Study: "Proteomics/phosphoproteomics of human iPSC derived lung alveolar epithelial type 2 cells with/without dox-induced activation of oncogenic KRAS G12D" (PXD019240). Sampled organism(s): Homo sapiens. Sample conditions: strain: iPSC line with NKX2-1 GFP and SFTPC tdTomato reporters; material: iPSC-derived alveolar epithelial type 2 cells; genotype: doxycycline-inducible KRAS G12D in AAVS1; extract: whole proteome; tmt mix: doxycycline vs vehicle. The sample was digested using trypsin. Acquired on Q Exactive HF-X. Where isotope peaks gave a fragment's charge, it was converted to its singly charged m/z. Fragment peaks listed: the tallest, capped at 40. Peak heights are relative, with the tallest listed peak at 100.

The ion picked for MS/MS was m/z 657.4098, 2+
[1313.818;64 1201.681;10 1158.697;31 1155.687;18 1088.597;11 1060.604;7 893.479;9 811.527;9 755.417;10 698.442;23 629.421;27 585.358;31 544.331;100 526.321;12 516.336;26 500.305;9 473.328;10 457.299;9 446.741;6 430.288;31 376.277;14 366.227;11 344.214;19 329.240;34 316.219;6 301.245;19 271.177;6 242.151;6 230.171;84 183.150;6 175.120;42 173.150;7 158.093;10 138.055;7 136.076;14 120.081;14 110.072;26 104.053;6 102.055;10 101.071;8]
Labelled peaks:
* 175.120 = y1 +R
* 344.214 = b1 +[TMT6plex]-N
* 457.299 = b2 +L
* 585.358 = b3 +Q
* 698.442 = b4 +L
* 811.527 = b5 +I
* 158.093 = y1-17
* 271.177 = y2-17
* 316.219 = a1
* 1313.818 = prec
* 101.071 = imm Q
* 230.171 = intact tag
Suggested sequence: [TMT6plex]-NLQLIQSIR
Reliability: 99%
Chemical formula: C55[13C]4H105N16[15N]O16
Calculated monoisotopic mass: 1312.8030 Da
Bonds covered: 6 of 8
Protein: E3 ubiquitin-protein ligase ZNF598 (ZNF598, Q86UK7)
Position in protein: 757-765
Taxon: Homo sapiens